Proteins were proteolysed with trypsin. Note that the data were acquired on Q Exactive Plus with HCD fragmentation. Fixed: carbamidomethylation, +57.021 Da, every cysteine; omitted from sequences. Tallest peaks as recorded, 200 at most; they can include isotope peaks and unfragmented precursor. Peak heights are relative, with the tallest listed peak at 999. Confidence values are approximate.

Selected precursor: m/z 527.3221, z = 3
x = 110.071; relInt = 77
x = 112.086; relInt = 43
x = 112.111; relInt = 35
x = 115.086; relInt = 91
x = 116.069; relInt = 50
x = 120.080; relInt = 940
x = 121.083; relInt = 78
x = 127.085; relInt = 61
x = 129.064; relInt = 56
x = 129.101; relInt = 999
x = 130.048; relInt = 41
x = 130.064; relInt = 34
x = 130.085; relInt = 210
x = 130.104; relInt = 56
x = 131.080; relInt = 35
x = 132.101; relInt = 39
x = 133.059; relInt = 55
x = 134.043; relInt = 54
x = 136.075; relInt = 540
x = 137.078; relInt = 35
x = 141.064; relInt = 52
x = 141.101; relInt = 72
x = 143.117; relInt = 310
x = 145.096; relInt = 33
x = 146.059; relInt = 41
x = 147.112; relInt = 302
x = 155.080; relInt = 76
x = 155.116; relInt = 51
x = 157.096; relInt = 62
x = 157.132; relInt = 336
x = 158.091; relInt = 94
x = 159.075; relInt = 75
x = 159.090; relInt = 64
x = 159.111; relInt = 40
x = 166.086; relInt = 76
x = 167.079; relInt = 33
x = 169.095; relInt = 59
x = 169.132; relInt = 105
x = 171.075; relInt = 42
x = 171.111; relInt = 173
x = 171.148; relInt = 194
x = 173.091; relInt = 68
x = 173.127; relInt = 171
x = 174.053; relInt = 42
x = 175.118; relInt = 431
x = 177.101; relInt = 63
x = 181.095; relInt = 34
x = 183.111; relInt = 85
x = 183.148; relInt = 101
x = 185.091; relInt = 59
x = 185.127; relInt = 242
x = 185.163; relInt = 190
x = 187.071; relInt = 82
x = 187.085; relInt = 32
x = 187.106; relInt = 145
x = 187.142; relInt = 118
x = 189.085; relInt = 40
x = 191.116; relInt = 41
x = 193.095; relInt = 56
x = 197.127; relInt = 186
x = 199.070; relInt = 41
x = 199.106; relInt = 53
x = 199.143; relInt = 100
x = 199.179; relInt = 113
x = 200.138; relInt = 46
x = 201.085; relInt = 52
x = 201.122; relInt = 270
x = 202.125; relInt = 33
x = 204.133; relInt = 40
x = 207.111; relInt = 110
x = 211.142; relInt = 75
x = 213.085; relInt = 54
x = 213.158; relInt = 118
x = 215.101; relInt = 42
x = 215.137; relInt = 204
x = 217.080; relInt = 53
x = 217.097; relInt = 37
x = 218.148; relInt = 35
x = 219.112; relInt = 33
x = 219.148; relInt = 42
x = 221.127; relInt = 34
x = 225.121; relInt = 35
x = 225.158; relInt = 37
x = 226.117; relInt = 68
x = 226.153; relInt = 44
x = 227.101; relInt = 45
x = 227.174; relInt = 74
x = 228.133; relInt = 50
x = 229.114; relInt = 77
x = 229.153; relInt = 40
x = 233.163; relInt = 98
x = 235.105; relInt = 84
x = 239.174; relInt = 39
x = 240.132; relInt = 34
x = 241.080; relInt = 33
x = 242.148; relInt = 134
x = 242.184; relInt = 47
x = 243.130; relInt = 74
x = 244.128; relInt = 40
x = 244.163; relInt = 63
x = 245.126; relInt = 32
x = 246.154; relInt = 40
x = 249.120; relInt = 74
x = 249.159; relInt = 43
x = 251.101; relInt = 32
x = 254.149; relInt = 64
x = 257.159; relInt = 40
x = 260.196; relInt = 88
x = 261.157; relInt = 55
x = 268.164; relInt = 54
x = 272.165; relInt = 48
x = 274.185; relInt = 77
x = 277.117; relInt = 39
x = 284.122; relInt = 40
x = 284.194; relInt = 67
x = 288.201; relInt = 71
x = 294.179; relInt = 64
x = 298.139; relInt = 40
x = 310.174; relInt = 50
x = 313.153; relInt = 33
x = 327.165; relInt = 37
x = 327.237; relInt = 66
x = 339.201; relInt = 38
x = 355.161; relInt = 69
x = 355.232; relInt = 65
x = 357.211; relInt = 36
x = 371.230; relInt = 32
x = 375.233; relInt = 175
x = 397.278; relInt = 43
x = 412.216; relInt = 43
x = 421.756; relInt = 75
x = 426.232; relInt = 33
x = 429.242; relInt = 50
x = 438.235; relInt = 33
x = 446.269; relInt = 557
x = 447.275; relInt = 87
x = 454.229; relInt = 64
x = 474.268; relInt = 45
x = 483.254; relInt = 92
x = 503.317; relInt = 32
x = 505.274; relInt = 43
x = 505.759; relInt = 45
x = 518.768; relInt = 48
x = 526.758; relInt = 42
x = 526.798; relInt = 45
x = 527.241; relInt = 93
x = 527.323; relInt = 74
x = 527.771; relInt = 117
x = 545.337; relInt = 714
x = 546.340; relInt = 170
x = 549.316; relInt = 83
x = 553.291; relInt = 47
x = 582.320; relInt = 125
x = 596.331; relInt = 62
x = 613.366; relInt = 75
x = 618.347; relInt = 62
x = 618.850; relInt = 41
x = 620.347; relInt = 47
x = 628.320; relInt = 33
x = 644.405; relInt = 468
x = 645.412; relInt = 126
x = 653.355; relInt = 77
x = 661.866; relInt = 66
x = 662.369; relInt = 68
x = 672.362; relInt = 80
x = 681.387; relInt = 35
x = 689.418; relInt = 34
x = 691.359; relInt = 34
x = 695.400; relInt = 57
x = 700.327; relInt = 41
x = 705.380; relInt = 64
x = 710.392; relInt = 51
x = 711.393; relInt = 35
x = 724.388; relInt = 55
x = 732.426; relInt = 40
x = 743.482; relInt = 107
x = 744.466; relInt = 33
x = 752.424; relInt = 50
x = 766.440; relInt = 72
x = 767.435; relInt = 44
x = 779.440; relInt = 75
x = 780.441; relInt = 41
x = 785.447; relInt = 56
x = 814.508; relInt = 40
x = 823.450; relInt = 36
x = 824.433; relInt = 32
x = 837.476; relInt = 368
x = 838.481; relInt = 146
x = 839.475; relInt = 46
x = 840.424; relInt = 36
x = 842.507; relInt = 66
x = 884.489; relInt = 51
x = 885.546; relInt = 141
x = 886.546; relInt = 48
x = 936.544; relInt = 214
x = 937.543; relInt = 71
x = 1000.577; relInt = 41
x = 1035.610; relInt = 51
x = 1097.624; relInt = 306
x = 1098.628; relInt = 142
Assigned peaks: y1 +R at 175.12 | y2 +V at 274.19 | y3 +T at 375.23 | y4 +A at 446.27 | y5 +V at 545.34 | y6 +V at 644.41 | y8 +AV at 814.51 | y9 +A at 885.55 | y10 +D at 1000.58 | y11 +P at 1097.62 | y11(2+) at 549.32 | y12(2+) +K at 613.37 | b2 +LA at 185.13 | b3 +G at 242.15 | b4 +L at 355.23 | b7 +KPD at 695.40 | b8 +A at 766.44 | b9 +A at 837.48 | b10 +V at 936.54 | b11 +V at 1035.61 | y1-17 at 158.09 | y2-17 at 257.16 | y4-17 at 429.24 | b5-18(2+) at 233.16 | b7-18(2+) at 339.20 | a2 at 157.13 | a4 at 327.24 | prec(3+) at 527.32 | internal PDA at 284.12 | internal PDAA at 355.16 | internal KPDA at 412.22 | internal PDAAV at 454.23 | internal PDAAVV at 553.29 | immonium R-17 at 112.09 | y4 iso1 at 447.28 | y5 iso1 at 546.34 | y6 iso1 at 645.41 | b9 iso1 at 838.48 | y9 iso1 at 886.55 | b10 iso1 at 937.54 | y11 iso1 at 1098.63
Best hit: LAGLKPDAAVVVATVR
Assignment confidence: almost certain, 99%
PTMs: none
Molecular formula: C71H126N20O20
Monoisotopic mass: 1578.9457 Da
Explained intensity: 33%
Bonds covered: 14 of 15
Order not shown by the fragments: L1-A2